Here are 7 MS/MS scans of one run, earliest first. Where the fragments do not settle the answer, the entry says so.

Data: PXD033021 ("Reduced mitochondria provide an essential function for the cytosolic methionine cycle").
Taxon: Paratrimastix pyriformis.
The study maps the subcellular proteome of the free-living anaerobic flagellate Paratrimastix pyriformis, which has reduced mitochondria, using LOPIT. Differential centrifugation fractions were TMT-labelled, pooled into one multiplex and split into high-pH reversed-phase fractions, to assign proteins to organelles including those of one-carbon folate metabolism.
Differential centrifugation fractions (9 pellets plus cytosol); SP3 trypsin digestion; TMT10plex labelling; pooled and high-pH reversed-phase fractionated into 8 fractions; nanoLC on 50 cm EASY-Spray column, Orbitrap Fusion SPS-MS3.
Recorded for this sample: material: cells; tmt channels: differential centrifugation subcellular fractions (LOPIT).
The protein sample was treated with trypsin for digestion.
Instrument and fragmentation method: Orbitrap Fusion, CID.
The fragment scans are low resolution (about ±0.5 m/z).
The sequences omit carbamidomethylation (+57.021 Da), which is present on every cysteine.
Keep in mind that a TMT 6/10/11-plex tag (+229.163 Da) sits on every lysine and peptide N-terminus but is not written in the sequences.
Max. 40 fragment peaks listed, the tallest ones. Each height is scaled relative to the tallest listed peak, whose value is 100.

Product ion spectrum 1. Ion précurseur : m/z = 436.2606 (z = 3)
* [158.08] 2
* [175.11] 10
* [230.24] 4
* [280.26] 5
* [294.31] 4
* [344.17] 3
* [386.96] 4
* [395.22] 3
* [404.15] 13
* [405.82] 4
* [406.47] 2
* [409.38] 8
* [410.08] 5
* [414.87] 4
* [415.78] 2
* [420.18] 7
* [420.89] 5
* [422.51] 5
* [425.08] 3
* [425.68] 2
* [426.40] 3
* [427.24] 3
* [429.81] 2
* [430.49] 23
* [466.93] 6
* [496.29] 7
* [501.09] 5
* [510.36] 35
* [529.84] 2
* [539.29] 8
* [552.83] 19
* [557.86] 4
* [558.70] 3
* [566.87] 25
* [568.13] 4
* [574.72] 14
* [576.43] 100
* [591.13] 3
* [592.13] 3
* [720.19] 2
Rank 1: KQGCSIR
Certainty: fairly high
Intensity explained: 27%; Protein match: Ribosomal protein L28 (PAPYR_7201, A0ABQ8UG46)
Fragment matches:
175.11  y1
430.49  p-H2O(3+)
466.93  b4(2+)
510.36  b5(2+)
566.87  b6(2+)

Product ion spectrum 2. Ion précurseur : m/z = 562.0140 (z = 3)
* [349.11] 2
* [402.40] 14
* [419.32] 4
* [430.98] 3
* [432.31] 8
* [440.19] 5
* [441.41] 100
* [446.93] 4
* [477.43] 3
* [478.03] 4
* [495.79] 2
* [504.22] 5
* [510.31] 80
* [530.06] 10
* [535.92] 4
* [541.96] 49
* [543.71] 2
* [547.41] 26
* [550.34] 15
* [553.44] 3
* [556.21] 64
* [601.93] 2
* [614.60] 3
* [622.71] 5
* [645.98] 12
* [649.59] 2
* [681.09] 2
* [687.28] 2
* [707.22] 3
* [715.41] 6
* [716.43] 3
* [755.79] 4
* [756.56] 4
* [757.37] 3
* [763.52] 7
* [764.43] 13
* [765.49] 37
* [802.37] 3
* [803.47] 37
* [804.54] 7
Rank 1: unassigned

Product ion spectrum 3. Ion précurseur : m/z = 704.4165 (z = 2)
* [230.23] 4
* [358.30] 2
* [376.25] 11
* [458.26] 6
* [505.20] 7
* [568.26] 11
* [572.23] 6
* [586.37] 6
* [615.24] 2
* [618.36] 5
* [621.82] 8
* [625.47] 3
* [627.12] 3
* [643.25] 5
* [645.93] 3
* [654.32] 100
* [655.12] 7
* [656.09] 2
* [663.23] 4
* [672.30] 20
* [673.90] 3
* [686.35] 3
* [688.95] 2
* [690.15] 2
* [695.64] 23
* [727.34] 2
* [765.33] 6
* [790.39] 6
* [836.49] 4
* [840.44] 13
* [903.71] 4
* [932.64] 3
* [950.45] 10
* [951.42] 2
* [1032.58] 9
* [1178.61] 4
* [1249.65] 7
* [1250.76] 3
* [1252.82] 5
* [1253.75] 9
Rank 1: DNLAFIEK
Certainty: medium
Fragment matches:
358.30  y1-H2O
376.25  y1
505.20  y2
572.23  b3
615.24  a4
618.36  y3
625.47  b4-H2O
643.25  b4
695.64  p-H2O(2+)
765.33  y4
790.39  b5
836.49  y5
903.71  b6
932.64  y6-NH3
1032.58  b7

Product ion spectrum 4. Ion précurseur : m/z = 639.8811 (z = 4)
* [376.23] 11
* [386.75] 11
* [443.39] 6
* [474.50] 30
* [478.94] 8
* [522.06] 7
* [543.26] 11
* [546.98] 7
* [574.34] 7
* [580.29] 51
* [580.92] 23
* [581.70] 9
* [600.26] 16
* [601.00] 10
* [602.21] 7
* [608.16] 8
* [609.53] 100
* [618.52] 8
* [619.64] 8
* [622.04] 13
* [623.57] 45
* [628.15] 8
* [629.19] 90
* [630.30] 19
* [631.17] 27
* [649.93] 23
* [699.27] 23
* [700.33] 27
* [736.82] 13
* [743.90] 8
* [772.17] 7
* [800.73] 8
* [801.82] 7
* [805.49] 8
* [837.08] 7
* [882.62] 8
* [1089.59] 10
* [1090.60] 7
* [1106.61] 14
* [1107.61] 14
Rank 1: not identified

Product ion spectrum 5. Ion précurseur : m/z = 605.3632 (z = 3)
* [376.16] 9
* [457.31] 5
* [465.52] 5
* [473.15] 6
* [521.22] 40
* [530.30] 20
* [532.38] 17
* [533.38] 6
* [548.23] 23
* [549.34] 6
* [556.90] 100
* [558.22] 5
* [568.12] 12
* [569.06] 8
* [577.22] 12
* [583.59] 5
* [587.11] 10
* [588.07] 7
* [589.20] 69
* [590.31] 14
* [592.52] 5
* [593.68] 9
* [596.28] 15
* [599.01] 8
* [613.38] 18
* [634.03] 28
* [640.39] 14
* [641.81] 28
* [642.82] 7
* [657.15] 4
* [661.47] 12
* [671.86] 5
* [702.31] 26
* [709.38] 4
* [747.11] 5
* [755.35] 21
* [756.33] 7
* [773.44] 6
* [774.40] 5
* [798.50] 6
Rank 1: FLPPAPTSLLPIYR
Certainty: low
Fragment matches:
521.22  b8(2+)
530.30  y9(2+) or y4-H2O
548.23  y4
549.34  y4 iso1
556.90  y10-H2O(2+)
577.22  b9(2+)
587.11  b3
634.03  b10(2+)
661.47  y5
755.35  b5

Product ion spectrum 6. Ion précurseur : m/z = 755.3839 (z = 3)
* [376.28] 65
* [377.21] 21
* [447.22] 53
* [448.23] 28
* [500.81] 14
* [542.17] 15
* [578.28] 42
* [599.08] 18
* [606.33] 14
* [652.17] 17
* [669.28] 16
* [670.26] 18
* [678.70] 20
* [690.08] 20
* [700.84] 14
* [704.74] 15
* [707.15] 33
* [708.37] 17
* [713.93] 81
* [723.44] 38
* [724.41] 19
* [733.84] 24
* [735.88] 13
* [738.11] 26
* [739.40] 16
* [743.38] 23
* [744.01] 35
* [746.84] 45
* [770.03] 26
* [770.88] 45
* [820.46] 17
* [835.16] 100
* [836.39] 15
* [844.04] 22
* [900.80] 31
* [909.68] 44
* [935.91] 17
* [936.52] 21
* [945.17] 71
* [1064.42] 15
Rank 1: unassigned

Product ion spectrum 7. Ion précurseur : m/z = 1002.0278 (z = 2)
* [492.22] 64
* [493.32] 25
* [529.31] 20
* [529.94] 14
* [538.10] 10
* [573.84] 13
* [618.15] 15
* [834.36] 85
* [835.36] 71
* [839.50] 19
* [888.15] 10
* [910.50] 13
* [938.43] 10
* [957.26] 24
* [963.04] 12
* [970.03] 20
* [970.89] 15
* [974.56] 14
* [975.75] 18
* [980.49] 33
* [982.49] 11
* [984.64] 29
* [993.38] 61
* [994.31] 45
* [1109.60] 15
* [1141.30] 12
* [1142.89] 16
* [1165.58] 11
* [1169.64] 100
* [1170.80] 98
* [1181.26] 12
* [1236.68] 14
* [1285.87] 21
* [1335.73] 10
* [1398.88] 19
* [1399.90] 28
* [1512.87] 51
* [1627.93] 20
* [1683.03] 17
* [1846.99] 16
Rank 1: FDINDGTTAAVSLFFR
Certainty: medium
Fragment matches:
492.22  b2
493.32  b2 iso1
834.36  b5
839.50  y7
910.50  y8
974.56  b7-H2O
993.38  p-H2O(2+)
1169.64  y11
1398.88  y13